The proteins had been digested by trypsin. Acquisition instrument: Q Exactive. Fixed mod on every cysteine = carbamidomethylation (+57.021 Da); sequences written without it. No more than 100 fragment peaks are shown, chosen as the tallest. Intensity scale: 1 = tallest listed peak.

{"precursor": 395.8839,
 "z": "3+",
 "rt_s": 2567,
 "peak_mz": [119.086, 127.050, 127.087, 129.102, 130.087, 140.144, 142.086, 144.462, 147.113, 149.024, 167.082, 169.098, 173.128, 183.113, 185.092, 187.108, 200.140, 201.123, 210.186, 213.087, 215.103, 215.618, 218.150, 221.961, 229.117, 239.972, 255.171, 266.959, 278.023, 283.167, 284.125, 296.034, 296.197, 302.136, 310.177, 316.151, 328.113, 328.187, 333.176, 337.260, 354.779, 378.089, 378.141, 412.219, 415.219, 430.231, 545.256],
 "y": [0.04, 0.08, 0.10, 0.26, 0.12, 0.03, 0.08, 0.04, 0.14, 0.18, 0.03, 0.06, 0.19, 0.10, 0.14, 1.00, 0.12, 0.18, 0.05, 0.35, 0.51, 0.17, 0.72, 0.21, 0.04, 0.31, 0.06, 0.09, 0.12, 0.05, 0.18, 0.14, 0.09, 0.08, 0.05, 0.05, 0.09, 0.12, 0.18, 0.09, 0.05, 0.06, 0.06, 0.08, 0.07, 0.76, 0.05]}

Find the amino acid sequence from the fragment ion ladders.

The precursor's neutral mass is 1184.630 Da, given m/z 395.8839 and charge 3+.

From a start of water plus a proton (19.018), the y ions read from the C-terminal end:
y1 147.113: +128.095 = K
y2 218.150: +71.037 = A
y3 333.176: +115.026 = D
y4 430.231: +97.055 = P
y5 545.256: +115.025 = D
Final y -> MH+: 640.38 = residues not identified by this step

Starting from a proton (1.007), the b series reads from the N-terminus:
b2 215.103: +214.096 = a gap consistent with D + V
b3 328.187: +113.084 = L/I
b4 415.219: +87.032 = S

From b 415.219, y 545.256 and the neutral mass: 226.17 = perhaps L/I + L/I

What the steps support is (214.096 Da)LS(226.17 Da)DPDAK; they leave the rest open. I and L are not distinguished.

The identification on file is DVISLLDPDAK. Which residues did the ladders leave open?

214.096: DV, 214.095 by calculation
226.17: LL, 226.168 by calculation
Calculated mass 1184.629 Da; observed 1184.630 Da.

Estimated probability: 99%
Fragment ions:
129.102  y1-H2O
130.087  y1-NH3
147.113  y1
185.092  internal DP-CO
187.108  a2
200.140  y2-H2O
201.123  y2-NH3
213.087  internal DP
215.103  b2
215.618  y4++
218.150  y2
229.117  internal LD
284.125  internal PDA
310.177  b3-H2O
316.151  y3-NH3
328.113  internal DPD
328.187  b3
333.176  y3
412.219  y4-H2O
415.219  b4
430.231  y4
545.256  y5